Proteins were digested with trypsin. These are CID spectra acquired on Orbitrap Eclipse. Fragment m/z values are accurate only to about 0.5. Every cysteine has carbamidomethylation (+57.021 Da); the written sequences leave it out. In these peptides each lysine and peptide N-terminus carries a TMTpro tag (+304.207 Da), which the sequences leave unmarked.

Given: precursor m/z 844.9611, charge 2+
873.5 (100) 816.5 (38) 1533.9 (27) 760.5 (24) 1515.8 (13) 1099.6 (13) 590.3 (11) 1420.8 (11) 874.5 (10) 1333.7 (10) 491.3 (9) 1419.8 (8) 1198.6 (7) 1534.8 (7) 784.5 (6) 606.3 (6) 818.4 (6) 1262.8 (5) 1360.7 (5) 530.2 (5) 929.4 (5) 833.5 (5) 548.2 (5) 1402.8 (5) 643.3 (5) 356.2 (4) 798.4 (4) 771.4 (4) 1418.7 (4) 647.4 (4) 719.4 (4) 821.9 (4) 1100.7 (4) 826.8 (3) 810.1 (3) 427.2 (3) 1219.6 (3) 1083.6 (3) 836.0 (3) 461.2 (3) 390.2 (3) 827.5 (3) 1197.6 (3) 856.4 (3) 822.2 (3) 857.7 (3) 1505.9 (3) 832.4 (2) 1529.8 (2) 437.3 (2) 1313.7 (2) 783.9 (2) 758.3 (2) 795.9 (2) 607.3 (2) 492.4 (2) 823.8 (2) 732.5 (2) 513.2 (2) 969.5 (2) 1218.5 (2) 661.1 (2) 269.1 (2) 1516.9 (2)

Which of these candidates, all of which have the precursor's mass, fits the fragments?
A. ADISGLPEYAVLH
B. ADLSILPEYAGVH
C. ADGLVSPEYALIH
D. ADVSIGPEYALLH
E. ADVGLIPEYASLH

ADVGLIPEYASLH (E). Compare the matched b and y ions: 6 for A, 4 for B, 10 for C, 8 for D and 18 for E.

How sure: 99%
Peak annotations:
269.1  y2
356.2  y3
427.2  y4
491.3  b2
492.4  b2 M+1
590.3  y5 or b3
647.4  b4
719.4  y6
732.5  a5
760.5  b5
798.4  y7-H2O
816.5  y7
836.0  precursor-H2O²⁺
873.5  b6
874.5  b6 M+1
929.4  y8
1099.6  y10
1100.7  y10 M+1
1198.6  y11
1262.8  b9
1313.7  y12
1333.7  b10
1402.8  b11-H2O
1420.8  b11
1505.9  a12
1515.8  b12-H2O
1533.9  b12
1534.8  b12 M+1